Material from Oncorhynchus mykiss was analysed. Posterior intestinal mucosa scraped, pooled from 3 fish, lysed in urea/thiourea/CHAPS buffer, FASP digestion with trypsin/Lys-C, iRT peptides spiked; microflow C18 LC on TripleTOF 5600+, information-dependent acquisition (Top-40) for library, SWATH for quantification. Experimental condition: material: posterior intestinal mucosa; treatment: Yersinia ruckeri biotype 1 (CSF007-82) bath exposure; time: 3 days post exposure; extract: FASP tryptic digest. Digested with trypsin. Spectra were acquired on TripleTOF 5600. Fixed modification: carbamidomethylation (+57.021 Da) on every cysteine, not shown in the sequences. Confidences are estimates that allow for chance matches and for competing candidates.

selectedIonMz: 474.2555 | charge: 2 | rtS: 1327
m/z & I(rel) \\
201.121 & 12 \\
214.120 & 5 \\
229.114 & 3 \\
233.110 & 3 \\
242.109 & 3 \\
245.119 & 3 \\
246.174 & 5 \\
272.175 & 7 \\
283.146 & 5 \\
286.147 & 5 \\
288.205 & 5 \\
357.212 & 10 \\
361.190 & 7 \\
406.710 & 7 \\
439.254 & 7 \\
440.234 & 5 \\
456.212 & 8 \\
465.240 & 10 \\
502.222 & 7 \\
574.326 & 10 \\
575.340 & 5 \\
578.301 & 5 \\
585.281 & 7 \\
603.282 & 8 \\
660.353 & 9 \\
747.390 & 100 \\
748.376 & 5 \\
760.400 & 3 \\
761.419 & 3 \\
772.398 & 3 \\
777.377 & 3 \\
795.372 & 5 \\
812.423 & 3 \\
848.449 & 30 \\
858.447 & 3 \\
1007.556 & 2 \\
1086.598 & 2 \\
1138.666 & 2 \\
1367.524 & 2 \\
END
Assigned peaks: y6 = 660.353, y7 +S = 747.390, y8 +T = 848.449, b2 +VT = 201.121, b5-18 = 456.212
Sequences that fit:
- VTSADEVVK: fairly high, 90%
PTMs: none; Matched intensity: 49%; Cleavages seen: 3 of 8; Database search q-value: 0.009; Measured neutral mass: 946.496 Da; Order not shown by the fragments: A4-K9